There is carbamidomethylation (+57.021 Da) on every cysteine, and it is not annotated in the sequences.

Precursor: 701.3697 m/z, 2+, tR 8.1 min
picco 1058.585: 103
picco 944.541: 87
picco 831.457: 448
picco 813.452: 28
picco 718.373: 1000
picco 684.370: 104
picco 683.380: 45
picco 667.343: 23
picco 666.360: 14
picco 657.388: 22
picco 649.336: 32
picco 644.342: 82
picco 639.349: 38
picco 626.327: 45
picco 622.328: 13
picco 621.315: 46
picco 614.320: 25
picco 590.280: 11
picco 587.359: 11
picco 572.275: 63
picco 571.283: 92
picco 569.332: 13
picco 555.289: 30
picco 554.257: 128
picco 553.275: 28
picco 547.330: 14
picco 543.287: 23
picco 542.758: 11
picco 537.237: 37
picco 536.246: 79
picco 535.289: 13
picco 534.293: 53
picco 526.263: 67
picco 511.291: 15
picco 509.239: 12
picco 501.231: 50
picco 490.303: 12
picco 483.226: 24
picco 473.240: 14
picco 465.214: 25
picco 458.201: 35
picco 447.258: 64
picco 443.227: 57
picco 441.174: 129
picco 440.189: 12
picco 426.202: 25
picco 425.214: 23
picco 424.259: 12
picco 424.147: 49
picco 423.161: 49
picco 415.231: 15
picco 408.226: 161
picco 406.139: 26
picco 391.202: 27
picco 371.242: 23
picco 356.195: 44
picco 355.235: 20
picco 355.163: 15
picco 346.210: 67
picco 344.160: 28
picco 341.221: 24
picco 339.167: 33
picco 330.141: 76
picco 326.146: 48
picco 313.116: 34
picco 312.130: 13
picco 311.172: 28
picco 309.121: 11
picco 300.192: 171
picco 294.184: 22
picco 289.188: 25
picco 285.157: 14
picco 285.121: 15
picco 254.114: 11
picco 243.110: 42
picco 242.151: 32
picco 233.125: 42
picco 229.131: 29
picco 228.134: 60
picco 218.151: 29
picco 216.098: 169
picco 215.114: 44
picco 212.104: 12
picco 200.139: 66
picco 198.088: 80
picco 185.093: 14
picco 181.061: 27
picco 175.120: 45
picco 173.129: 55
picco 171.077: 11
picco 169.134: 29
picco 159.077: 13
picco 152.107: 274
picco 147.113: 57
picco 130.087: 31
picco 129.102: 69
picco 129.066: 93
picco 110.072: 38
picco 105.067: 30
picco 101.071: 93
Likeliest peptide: GASQNIIPSSTGAAK
Confidence in the match: almost certain, 99%
Other candidates: -
Modified residues: none; Elemental formula: C58H100N18O22; Calculated monoisotopic mass: 1400.7260 Da; Mass error: -0.8 ppm; Matched intensity: 63%; Backbone bonds with an ion: 13 of 14; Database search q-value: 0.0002; Protein's organism: Escherichia coli
Peak annotations: 101.07 a2 | 129.07 b2 | 129.10 y1-18 | 130.09 y1-17 | 147.11 y1 | 159.08 AS internal | 185.09 PS internal | 198.09 b3-18 | 200.14 y2-18 | 215.11 QN-28 internal | 216.10 b3 | 218.15 y2 | 228.13 NI internal | 243.11 QN internal | 289.19 y3 | 312.13 SQN-18 internal | 326.15 b4-18 | 330.14 SQN internal | 341.22 NII internal | 344.16 b4 | 346.21 y4 | 356.20 QNI internal | 440.19 b5-18 | 441.17 b5-17 | 443.23 SQNI internal | 447.26 y5 | 458.20 b5 | 501.23 PSSTGA internal | 534.29 y6 | 543.29 a6 | 553.28 b6-18 | 554.26 b6-17 | 571.28 b6 | 621.32 y7 | 666.36 b7-18 | 667.34 b7-17 | 684.37 b7 | 718.37 y8 | 813.45 y9-18 | 831.46 y9 | 944.54 y10 | 1058.59 y11

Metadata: Source species: Escherichia coli. Experimental condition: material: whole-cell protein; genotype: wild type; extract: crotonyl-lysine peptide enrichment. Digested with trypsin. Acquired on Q Exactive with HCD.